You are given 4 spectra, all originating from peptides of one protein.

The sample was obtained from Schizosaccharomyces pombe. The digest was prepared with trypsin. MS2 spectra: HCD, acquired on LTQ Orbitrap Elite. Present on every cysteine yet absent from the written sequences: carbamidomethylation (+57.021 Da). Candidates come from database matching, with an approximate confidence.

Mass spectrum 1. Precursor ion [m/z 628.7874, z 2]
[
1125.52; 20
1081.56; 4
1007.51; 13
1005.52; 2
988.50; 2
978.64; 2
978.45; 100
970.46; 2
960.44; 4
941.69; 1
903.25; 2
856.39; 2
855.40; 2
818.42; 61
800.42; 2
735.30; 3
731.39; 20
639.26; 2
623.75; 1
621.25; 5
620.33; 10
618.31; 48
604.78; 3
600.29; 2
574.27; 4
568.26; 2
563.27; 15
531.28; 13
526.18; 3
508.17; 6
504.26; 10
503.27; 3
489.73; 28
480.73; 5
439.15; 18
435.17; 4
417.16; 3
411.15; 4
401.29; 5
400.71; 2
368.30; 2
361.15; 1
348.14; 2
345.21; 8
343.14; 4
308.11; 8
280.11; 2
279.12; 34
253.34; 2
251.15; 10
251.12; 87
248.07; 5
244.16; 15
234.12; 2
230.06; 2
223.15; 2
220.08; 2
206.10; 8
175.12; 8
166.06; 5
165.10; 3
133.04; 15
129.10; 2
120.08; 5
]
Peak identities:
- 244.16: y2
- 345.21: y3
- 531.28: y5
- 618.31: y6
- 731.39: y7
- 818.42: y8
- 978.45: y9
- 489.73: y9 2+
- 1125.52: y10
- 563.27: y10 2+
- 279.12: b2
- 439.15: b3
- 526.18: b4
- 639.26: b5
- 129.10: y1-H2O
- 600.29: y6-H2O
- 800.42: y8-H2O
- 400.71: y8-H2O 2+
- 960.44: y9-H2O
- 480.73: y9-H2O 2+
- 508.17: b4-H2O
- 621.25: b5-H2O
- 251.12: a2
- 411.15: a3
- 220.08: CS-CO internal
- 230.06: CS-H2O internal
- 248.07: CS internal
- 308.11: FC internal
- 343.14: CSI-H2O internal
- 361.15: CSI internal
- 120.08: F immonium
- 133.04: C(cam) immonium
Interpretation: MFCSISGETPK
Posterior probability: 0.99

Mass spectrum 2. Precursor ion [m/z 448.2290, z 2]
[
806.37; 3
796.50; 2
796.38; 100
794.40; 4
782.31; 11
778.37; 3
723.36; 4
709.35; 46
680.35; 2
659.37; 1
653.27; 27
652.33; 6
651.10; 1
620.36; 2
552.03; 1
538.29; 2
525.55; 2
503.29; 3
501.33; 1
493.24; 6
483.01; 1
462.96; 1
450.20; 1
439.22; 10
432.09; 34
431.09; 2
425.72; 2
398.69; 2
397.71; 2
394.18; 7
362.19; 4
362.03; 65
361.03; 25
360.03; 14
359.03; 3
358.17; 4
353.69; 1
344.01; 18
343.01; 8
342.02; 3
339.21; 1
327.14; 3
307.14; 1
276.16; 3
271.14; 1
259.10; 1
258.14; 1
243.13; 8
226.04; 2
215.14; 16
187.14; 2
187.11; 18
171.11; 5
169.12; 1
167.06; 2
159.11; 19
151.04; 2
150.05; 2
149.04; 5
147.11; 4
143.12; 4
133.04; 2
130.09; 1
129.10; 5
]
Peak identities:
- 147.11: y1
- 276.16: y2
- 439.22: y3
- 538.29: y4
- 652.33: y5
- 709.35: y6
- 796.38: y7
- 398.69: y7 2+
- 187.11: b2
- 358.17: b4
- 129.10: y1-H2O
- 130.09: y1-NH3
- 258.14: y2-H2O
- 778.37: y7-H2O
- 159.11: a2
- 259.10: SGN internal
- 271.14: GNV internal
Interpretation: VSGNVYEK
Posterior probability: 0.99

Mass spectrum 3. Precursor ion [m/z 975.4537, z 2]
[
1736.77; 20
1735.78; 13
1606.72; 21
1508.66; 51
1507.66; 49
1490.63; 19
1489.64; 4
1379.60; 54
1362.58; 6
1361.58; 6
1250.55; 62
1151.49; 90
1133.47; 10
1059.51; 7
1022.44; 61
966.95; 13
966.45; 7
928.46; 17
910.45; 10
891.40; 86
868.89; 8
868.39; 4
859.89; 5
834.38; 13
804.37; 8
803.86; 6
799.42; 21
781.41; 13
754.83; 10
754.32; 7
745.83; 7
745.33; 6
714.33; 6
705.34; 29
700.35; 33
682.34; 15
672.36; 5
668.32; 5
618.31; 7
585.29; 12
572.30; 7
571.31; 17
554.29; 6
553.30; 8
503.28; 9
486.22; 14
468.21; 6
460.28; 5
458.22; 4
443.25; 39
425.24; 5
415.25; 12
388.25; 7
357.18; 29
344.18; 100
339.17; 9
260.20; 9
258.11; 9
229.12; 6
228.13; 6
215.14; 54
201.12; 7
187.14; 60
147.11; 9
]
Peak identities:
- 147.11: y1
- 260.20: y2
- 388.25: y3
- 503.28: y4
- 618.31: y5
- 705.34: y6
- 834.38: y7
- 891.40: y8
- 1022.44: y9
- 1151.49: y10
- 1250.55: y11
- 1379.60: y12
- 1507.66: y13
- 1606.72: y14
- 803.86: y14 2+
- 1735.78: y15
- 868.39: y15 2+
- 215.14: b2
- 344.18: b3
- 443.25: b4
- 571.31: b5
- 700.35: b6
- 799.42: b7
- 928.46: b8
- 1059.51: b9
- 1133.47: y10-H2O
- 1361.58: y12-H2O
- 1362.58: y12-NH3
- 1489.64: y13-H2O
- 1490.63: y13-NH3
- 745.33: y13-H2O 2+
- 425.24: b4-H2O
- 553.30: b5-H2O
- 554.29: b5-NH3
- 682.34: b6-H2O
- 781.41: b7-H2O
- 910.45: b8-H2O
- 187.14: a2
- 415.25: a4
- 672.36: a6
- 966.45: parent-H2O 2+
- 201.12: EV-CO internal
- 228.13: VQ internal
- 229.12: EV internal
- 258.11: QE internal
- 339.17: EVQ-H2O internal
- 357.18: EVQ internal
- 486.22: EVQE internal
- 745.83: y13-H2O 2+ M+1
- 804.37: y14 2+ M+1
- 868.89: y15 2+ M+1
- 966.95: parent-H2O 2+ M+1
- 1508.66: y13 M+1
- 1736.77: y15 M+1
Interpretation: TIEVQEVEMGESDDQLK
Posterior probability: 0.99

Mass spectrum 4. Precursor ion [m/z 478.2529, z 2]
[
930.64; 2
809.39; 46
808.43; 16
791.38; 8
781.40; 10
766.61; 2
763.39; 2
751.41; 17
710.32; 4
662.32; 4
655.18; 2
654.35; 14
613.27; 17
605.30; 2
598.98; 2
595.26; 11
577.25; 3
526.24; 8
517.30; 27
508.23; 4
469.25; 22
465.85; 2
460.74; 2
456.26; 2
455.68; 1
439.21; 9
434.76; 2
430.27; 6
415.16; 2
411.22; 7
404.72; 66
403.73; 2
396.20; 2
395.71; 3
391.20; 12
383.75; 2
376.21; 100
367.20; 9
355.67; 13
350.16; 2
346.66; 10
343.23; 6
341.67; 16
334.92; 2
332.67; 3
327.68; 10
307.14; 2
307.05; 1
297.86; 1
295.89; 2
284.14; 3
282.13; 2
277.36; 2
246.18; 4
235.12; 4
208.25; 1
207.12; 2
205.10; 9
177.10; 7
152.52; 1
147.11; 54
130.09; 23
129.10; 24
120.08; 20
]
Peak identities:
- 147.11: y1
- 246.18: y2
- 343.23: y3
- 430.27: y4
- 517.30: y5
- 654.35: y6
- 327.68: y6 2+
- 751.41: y7
- 376.21: y7 2+
- 808.43: y8
- 404.72: y8 2+
- 205.10: b2
- 439.21: b4
- 526.24: b5
- 613.27: b6
- 307.14: b6 2+
- 710.32: b7
- 355.67: b7 2+
- 809.39: b8
- 129.10: y1-H2O
- 130.09: y1-NH3
- 207.12: y4-NH3 2+
- 367.20: y7-H2O 2+
- 395.71: y8-H2O 2+
- 284.14: b3-H2O
- 508.23: b5-H2O
- 595.26: b6-H2O
- 346.66: b7-H2O 2+
- 791.38: b8-H2O
- 396.20: b8-H2O 2+
- 177.10: a2
- 411.22: a4
- 781.40: a8
- 469.25: parent-H2O 2+
- 235.12: PH internal
- 605.30: PHSSPV internal
- 120.08: F immonium
Interpretation: FGPHSSPVK
Posterior probability: 0.99

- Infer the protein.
  Pre-mRNA-processing factor 19 (prp19, O14011).

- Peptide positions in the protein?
  MFCSISGETPK (1-11), VSGNVYEK (18-25), TIEVQEVEMGESDDQLK (143-159), FGPHSSPVK (371-379).

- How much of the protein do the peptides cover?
  Coverage: 45 of 488 residues, 9%.